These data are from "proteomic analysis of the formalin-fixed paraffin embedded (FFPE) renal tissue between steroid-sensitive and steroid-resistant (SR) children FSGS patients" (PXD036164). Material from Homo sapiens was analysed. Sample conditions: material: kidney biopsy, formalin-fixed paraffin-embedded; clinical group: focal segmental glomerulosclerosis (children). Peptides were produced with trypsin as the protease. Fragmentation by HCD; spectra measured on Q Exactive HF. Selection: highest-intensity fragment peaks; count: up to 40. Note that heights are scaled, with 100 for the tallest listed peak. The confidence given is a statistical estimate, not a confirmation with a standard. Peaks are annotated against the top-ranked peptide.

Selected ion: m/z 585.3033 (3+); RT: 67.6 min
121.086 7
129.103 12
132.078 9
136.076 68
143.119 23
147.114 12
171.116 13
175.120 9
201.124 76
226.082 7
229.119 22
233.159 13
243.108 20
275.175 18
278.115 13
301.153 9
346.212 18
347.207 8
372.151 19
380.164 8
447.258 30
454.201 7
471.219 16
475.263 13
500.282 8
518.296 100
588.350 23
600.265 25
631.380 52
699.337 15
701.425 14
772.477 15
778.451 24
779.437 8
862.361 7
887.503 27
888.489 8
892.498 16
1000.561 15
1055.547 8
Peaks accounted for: [(147.114, "y_1"), (275.175, "y_3"), (346.212, "y_4"), (447.258, "y_5"), (518.296, "y_6"), (631.380, "y_7"), (778.451, "y_8"), (892.498, "y_9"), (1055.547, "y_10"), (229.119, "b_2"), (471.219, "b_4"), (600.265, "b_5"), (699.337, "b_6"), (129.103, "y_1-H2O"), (500.282, "y_6-H2O"), (454.201, "b_4-NH3"), (201.124, "a_2"), (243.108, "int NQ"), (278.115, "int YN"), (301.153, "int ATAG"), (372.151, "int NQE"), (136.076, "Imm-Y")]
Possible peptides:
- DINQEVYNFLATAGAK | 99%
PTMs: none | Elemental formula: C78H120N20O26 | Calculated monoisotopic mass: 1752.8683 Da | Precursor mass error: +11.3 ppm | Matched intensity: 72% | Bonds covered: 12 of 15 | Observed mass: 1752.888 Da | Order taken from the database: D1-I2, N3-Q4, G14-A15
Another precursor seems to contribute: GILDALLQTAR/2 at m/z 585.85, with b_2 171.116, y_1 175.120, y_3 347.207, y_4 475.263, y_5 588.350, y_7 772.477, y_8 887.503